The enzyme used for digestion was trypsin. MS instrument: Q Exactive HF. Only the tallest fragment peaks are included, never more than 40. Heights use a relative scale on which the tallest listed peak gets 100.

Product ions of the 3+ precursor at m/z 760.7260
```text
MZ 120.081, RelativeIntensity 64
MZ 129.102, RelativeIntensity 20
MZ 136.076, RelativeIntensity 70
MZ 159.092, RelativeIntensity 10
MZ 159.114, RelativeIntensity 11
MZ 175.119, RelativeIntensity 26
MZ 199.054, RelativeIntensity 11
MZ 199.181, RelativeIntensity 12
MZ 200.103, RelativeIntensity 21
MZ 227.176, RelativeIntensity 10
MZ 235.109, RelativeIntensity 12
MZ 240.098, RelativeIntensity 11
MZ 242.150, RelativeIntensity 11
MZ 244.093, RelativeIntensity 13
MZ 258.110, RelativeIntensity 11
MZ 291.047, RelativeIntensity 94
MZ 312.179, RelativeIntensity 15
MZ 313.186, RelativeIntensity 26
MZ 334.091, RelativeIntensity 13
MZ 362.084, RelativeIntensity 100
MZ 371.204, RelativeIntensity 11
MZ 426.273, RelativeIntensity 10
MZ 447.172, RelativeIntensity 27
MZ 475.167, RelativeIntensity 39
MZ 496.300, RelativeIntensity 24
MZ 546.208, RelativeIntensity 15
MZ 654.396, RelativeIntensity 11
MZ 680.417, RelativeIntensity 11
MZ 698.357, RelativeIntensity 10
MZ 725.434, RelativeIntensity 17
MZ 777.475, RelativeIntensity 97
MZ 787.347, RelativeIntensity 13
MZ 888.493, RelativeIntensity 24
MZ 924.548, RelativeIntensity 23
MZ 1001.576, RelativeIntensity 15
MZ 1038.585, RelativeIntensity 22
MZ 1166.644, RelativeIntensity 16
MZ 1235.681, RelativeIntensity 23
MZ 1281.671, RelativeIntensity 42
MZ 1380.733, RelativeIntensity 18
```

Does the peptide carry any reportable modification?
Yes, as follows: cyclised carbamidomethylation on C1 and oxidation on M2.

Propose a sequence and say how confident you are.
C[Pyro-carbamidomethyl]M[Oxidation]ALAQLLVDQNFPAIAIHR [0.90]

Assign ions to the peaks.
175.119,y1
312.179,y2
496.300,y4
680.417,y6
777.475,y7
924.548,y8
1038.585,y9
1166.644,y10
1281.671,y11
1380.733,y12
291.047,b2
362.084,b3
475.167,b4
546.208,b5
787.347,b7
334.091,a3
447.172,a4
199.181,int LL-CO
200.103,int AQ
227.176,int LL
242.150,int QL
244.093,int DQ
313.186,int LAQ
426.273,int LAQL
120.081,imm. F

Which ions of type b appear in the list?
b2, b3, b4, b5 and b7.

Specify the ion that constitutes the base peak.
m/z 362.084 is b3: the first 3 residues (CMA), charge 1+.